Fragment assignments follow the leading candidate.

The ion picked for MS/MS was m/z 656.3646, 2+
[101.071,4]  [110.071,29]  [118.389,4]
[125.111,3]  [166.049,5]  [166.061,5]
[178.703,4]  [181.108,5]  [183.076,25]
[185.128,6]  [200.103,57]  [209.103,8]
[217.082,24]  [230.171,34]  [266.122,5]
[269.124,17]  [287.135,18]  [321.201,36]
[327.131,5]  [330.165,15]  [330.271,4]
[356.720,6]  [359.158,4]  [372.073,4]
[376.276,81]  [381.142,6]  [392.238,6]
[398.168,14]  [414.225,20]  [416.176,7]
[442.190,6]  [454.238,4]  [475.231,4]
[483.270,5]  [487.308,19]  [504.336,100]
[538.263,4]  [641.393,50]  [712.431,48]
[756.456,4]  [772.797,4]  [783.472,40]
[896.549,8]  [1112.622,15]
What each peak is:
504.336  y2
376.276  y1
200.103  b2
641.393  y3
712.431  y4
783.472  y5
230.171  whole tag
110.071  immonium H
183.076  b2-NH3
217.082  int(SE)
487.308  y2-NH3
287.135  b3
269.124  b3-H2O
1112.622  y8
330.165  int(SEL)
398.168  b4-H2O
209.103  int(AH)
896.549  y6
416.176  b4
392.238  y5++
185.128  int(LA)
181.108  int(AH-CO)
101.071  immonium Q
Hits:
- AQSELAAHQK[+229.1629] (prob. 0.99)
Modified residues: a TMT 6/10/11-plex tag on K10 | Calculated mass: 1310.7146 Da | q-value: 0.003 | Protein: Proteasome subunit alpha type-1 (PSMA1, P25786) | Taxon: Homo sapiens

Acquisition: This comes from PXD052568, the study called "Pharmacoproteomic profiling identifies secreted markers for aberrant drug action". The sample originates from Homo sapiens. Recorded for this sample: strain: HepaRG. Proteolysis was carried out with trypsin.